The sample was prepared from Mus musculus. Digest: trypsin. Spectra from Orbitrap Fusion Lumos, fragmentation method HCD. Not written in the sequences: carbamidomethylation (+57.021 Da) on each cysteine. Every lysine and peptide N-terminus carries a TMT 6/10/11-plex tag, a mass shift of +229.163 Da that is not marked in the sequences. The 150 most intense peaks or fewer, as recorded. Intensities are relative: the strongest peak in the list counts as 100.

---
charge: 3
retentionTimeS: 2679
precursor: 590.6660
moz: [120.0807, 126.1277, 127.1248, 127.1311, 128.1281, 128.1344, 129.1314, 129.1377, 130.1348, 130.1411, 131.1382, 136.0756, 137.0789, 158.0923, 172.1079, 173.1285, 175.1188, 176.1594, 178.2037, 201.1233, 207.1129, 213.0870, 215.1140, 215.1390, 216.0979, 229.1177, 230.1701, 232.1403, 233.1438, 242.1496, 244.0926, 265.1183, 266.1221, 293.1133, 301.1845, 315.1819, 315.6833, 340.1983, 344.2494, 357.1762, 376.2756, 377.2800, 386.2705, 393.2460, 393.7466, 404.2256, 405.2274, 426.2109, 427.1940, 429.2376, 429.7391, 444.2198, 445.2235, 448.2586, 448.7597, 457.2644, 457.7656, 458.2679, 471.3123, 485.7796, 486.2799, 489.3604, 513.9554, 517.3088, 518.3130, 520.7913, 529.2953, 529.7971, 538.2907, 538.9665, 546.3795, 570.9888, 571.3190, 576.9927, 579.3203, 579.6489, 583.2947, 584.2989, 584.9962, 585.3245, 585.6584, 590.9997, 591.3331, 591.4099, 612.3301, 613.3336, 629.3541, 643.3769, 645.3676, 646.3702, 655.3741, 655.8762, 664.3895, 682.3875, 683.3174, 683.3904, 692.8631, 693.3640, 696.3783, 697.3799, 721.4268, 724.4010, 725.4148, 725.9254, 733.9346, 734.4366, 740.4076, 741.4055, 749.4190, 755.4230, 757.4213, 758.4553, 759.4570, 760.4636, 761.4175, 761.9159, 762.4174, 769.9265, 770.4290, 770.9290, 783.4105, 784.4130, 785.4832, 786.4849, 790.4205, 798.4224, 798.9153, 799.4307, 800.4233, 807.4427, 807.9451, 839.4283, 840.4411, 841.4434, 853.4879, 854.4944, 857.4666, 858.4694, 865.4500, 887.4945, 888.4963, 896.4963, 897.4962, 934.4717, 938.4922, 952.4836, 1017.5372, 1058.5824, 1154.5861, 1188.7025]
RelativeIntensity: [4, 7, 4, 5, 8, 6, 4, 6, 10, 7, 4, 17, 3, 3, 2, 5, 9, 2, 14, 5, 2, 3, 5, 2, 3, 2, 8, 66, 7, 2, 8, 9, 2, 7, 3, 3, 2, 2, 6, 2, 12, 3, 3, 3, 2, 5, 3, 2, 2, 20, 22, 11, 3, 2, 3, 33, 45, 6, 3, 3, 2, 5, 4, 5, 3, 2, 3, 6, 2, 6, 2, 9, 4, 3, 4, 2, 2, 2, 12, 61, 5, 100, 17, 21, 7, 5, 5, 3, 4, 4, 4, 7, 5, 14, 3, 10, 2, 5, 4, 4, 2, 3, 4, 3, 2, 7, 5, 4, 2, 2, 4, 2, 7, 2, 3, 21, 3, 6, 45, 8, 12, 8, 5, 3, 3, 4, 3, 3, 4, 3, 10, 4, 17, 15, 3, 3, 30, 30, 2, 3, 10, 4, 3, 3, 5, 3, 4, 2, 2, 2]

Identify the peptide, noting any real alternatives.
RGGELDISLRPDGR
Estimated probability: 99%
Could also be: none in contention

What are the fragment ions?
126.1277 → reporter ion
127.1248 → reporter ion
127.1311 → reporter ion
128.1281 → reporter ion
128.1344 → reporter ion
129.1314 → reporter ion
129.1377 → reporter ion
130.1348 → reporter ion
130.1411 → reporter ion
131.1382 → reporter ion
158.0923 → y1-NH3+
175.1188 → y1+
215.1140 → y2-NH3+
230.1701 → whole tag
232.1403 → y2+
233.1438 → y2+ 13C
242.1496 → b3-NH3++
244.0926 → internal GGE
315.1819 → b4++
315.6833 → b4++ 13C
357.1762 → internal GGEL
386.2705 → b1+
426.2109 → y4-H2O+
427.1940 → y4-NH3+
429.2376 → b6++
444.2198 → y4+
445.2235 → y4+ 13C
448.2586 → y8-H2O++
457.2644 → y8++
485.7796 → b7++
486.2799 → b7++ 13C
529.2953 → b8++
583.2947 → y5-NH3+
612.3301 → b4-NH3+
613.3336 → b4-NH3+ 13C
629.3541 → b4+
655.3741 → b10-NH3++
692.8631 → y13++
696.3783 → y6-NH3+
725.4148 → b5-NH3+
761.4175 → b12-NH3++
769.9265 → b12++
783.4105 → y7-NH3+
784.4130 → y7-NH3+ 13C
840.4411 → b6-NH3+
841.4434 → b6-NH3+ 13C
857.4666 → b6+
858.4694 → b6+ 13C
896.4963 → y8-NH3+
897.4962 → y8-NH3+ 13C

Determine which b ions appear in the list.
b1, b4, b6, b7, b8 and b12.